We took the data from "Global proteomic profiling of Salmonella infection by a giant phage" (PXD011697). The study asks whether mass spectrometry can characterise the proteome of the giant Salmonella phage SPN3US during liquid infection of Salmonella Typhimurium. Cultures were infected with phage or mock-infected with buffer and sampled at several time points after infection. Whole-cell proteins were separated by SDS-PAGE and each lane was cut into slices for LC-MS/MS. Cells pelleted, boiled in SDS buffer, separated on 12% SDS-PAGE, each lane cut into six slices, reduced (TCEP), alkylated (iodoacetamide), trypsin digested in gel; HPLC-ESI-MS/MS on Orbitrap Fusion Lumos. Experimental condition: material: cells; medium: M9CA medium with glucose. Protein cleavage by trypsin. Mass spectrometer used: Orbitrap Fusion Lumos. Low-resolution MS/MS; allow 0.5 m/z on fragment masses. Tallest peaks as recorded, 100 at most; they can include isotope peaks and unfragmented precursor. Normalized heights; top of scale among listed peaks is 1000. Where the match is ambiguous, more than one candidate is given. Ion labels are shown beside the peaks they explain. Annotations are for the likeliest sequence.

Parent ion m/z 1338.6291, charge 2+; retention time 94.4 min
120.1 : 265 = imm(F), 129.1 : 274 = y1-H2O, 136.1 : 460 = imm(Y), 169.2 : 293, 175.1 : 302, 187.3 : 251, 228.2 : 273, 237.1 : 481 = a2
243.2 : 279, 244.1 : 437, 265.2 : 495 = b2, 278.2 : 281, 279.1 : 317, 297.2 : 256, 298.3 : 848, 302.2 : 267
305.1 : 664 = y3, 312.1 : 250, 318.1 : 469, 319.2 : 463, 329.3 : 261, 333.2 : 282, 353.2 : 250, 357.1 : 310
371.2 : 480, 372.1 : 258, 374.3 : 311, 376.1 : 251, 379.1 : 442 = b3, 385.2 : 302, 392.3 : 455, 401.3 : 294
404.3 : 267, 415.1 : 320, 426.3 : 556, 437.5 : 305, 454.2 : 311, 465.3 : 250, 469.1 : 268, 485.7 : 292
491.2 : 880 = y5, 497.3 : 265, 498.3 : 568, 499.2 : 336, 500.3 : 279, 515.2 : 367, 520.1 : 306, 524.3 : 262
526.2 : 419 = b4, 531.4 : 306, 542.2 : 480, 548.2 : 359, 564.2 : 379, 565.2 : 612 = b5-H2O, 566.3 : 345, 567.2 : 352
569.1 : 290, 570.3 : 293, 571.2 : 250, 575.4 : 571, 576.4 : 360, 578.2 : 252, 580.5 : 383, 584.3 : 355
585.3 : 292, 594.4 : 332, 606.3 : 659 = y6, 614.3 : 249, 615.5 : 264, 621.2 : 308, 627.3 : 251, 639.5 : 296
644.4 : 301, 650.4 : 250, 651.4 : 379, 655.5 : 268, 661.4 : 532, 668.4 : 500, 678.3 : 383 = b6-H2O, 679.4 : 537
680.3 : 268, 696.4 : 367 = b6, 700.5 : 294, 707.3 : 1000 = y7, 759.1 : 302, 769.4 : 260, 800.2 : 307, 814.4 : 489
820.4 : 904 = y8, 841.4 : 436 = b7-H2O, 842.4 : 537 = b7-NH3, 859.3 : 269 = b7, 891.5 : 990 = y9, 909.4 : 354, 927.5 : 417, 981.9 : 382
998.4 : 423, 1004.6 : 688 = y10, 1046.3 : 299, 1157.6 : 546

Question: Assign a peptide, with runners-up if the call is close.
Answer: TYNFGLYPTGDEWQLALTDGETGK
Conf.: high

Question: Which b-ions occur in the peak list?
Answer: b2, b3, b4, b6 and b7.

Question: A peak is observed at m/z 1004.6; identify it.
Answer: m/z 1004.6 corresponds to y10, i.e. the last 10 residues (LALTDGETGK), charge 1+.

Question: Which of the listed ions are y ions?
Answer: y3, y5, y6, y7, y8, y9 and y10.